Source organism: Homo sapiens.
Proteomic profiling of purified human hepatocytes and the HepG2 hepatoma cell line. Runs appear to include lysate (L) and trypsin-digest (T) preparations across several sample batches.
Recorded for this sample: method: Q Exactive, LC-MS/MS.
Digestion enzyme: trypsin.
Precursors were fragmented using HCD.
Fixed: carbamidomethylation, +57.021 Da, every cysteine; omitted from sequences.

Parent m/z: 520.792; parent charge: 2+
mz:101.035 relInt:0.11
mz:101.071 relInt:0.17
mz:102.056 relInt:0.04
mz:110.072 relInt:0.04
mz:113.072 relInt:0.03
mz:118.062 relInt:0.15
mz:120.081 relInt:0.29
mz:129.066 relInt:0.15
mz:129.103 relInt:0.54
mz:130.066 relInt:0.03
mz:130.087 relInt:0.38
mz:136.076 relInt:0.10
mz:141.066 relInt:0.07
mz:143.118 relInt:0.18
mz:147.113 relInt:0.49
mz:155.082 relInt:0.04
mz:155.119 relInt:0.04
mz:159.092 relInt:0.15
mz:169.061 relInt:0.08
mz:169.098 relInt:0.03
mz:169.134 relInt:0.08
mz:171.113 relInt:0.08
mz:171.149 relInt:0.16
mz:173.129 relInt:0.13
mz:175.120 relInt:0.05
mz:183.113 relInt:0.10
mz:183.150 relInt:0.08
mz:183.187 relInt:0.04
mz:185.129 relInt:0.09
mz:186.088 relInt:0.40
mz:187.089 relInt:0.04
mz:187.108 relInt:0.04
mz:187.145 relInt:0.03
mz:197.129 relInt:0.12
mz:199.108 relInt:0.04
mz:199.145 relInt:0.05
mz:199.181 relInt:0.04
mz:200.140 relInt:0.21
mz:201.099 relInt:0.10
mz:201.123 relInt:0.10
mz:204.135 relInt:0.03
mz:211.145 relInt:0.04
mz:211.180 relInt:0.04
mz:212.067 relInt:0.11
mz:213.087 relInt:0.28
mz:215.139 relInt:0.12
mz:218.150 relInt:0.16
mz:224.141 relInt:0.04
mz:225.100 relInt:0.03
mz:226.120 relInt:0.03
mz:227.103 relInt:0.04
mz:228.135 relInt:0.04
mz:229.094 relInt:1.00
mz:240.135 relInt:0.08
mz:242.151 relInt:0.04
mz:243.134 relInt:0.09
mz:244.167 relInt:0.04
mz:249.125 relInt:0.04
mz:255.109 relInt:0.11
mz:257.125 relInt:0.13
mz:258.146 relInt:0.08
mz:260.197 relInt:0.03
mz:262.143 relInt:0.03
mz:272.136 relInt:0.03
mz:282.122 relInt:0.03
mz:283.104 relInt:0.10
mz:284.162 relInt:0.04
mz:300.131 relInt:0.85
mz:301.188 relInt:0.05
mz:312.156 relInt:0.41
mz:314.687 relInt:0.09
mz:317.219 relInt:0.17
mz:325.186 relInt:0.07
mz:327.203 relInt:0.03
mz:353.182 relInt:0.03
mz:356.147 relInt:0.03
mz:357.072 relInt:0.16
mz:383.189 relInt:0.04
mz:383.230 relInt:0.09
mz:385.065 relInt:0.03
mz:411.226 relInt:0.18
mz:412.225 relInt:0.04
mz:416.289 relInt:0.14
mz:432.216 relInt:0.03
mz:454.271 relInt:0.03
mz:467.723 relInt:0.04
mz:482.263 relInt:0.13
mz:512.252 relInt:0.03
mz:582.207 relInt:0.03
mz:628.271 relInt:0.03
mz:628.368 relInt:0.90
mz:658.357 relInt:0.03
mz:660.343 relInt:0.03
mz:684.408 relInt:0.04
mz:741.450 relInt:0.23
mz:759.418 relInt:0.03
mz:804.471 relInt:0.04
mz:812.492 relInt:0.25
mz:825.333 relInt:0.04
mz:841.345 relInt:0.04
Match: [Carbamyl]-GQALPDVVAK
Certainty: 0.99
Other contenders: nothing close
Calculated monoisotopic mass: 1039.5662 Da | Cleavages seen: 8 of 9 | Source protein: Cytosolic 10-formyltetrahydrofolate dehydrogenase (ALDH1L1, O75891) | Protein's organism: Homo sapiens | Neutral mass: 1039.569 Da
Explained peaks:
b1: 101.035
immonium Q: 101.071
y1-18: 129.103
y1-17: 130.087
int VA-28: 143.118
y1: 147.113
int VA: 171.113
int VV-28: 171.149
int LP-28: 183.150
int AL: 185.129
int VV: 199.145
y2-18: 200.140
a2: 201.099
y2-17: 201.123
int LP: 211.145
b2-17: 212.067
int PD: 213.087
y2: 218.150
b2: 229.094
a3: 272.136
b3-18: 282.122
b3-17: 283.104
b3: 300.131
int PDV: 312.156
y6^2+: 314.687
y3: 317.219
int PDVV: 411.226
y4: 416.289
int PDVVA: 482.263
y6: 628.368
y7: 741.450
y8: 812.492